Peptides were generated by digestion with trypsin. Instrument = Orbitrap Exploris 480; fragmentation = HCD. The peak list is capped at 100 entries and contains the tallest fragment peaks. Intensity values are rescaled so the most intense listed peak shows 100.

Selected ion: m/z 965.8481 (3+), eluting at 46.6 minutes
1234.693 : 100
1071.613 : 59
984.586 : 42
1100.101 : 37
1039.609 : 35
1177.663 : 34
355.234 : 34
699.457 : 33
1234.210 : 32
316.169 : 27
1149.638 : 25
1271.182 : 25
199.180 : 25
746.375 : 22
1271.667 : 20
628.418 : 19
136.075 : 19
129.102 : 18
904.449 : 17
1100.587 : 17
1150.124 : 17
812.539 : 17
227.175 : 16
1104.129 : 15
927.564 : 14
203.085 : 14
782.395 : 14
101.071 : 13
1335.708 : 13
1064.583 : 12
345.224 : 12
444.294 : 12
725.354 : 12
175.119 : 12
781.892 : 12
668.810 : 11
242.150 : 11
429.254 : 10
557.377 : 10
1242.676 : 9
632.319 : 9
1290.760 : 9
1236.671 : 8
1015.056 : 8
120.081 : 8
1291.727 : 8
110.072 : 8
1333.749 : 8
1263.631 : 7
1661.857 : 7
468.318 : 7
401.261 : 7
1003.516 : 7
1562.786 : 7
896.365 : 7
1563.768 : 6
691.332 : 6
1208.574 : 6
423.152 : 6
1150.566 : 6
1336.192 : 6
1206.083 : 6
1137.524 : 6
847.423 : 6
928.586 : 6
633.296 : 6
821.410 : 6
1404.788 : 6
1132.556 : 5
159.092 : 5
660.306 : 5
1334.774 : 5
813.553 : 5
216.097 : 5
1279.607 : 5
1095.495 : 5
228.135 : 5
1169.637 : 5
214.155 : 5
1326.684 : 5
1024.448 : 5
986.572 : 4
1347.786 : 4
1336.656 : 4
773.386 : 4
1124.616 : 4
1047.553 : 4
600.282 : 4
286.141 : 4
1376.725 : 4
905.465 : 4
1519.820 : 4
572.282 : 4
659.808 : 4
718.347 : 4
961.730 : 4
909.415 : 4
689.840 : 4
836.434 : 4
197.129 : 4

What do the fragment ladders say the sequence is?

Precursor record: m/z 965.8481 | charge 3+ | neutral mass 2894.522 Da.

Take water plus a proton (19.018) as the start and read the y series from the C-terminus:
y1 175.119: +156.101 = R
y3 345.224: +170.105 = possibly A + V, or G + L/I (order not shown)
y4 444.294: +99.070 = V
y5 557.377: +113.083 = L/I
y6 628.418: +71.041 = A
y7 699.457: +71.039 = A
y8 812.539: +113.082 = L/I
y9 927.564: +115.025 = D
y10 984.586: +57.022 = G
y11 1071.613: +87.027 = S
y12 1234.693: +163.080 = Y
y13 1333.749: +99.056 = V
y14 1404.788: +71.039 = A
y15 1519.820: +115.032 = D
From the last y ion to the whole peptide (MH+): 1375.71 = residues left unassigned

Reading from the N-terminal end, the b series starts at a proton (1.007):
b2 227.175: +226.168 = perhaps L/I + L/I
b3 355.234: +128.059 = Q
b4 468.318: +113.084 = L/I
b? 1047.553: +579.235 = residues left unassigned
b? 1263.631: +216.078 = possibly C + L/I, or D + T, or E + S (order not shown)
b? 1376.725: +113.094 = L/I
b? 1562.786: +186.061 = possibly W, or A + D, or E + G (order not shown)
b? 1661.857: +99.071 = V

Partial sequence: <gap 226.168>QL<gap 579.235><gap 216.078>LDAVYSGDLAALV<gap 170.105>R. Any L could be I.

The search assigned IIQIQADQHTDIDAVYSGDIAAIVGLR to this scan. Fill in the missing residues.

Gap 226.168 -> II (226.168)
Gap 579.235 -> QADQH (579.240)
Gap 216.078 -> TD (216.075)
Gap 170.105 -> GL (170.106)
Whole peptide: calculated 2894.514 Da, measured 2894.522.

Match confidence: 0.99
Assignments:
  101.071 Imm-Q
  110.072 Imm-H
  136.075 Imm-Y
  175.119 y1
  199.180 a2
  214.155 IQ-CO internal
  227.175 b2
  242.150 IQ internal
  286.141 DAV internal
  345.224 y3
  355.234 b3
  423.152 YSGD internal
  444.294 y4
  468.318 b4
  557.377 y5
  628.418 y6
  632.319 b11^2
  699.457 y7
  746.375 b13^2
  773.386 b14-NH3^2
  781.892 b14^2
  782.395 b14^2 M+1
  812.539 y8
  904.449 b16-NH3^2
  927.564 y9
  984.586 y10
  1047.553 b9
  1071.613 y11
  1150.566 y22^2
  1206.083 y23-NH3^2
  1234.693 y12
  1263.631 b11
  1326.684 y25-NH3^2
  1333.749 y13
  1376.725 b12
  1404.788 y14
  1519.820 y15
  1562.786 b14
  1661.857 b15
Probable second peptide in the scan: GAVEGWVAVVRPGNILFEVGGVTESQAR [z=3] - b3 228.135, b6 600.282, y8 847.423, y10 1003.516, b11 1124.616, y11 1132.556